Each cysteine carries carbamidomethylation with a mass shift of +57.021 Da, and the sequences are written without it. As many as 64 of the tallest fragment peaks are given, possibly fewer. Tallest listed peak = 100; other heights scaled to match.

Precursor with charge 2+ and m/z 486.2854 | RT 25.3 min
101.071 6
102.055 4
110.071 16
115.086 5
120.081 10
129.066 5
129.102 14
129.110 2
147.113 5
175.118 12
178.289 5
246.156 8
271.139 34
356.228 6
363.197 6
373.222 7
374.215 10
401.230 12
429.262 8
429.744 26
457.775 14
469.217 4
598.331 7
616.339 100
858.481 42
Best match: IK[+114.0429]ELQAR
Probability correct: 50%
Lower-ranked matches: LK[+114.0429]ELQAR, 50%
Leucine and isoleucine cannot be told apart here.
Labelled peaks under the best match: 175.118: y(1) +R, 246.156: y(2) +A, 374.215: y(3) +Q, 616.339: y(5) +EL, 858.481: y(6) +K[+114.0429], 429.744: y(6)++, 356.228: b(2) +IK[+114.0429], 598.331: y(5)-H2O, 101.071: imm Q, 102.055: imm E

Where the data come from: Species of origin: Mus musculus. Proteins were proteolysed with trypsin. Instrument: Orbitrap Fusion Lumos (fragmentation by HCD).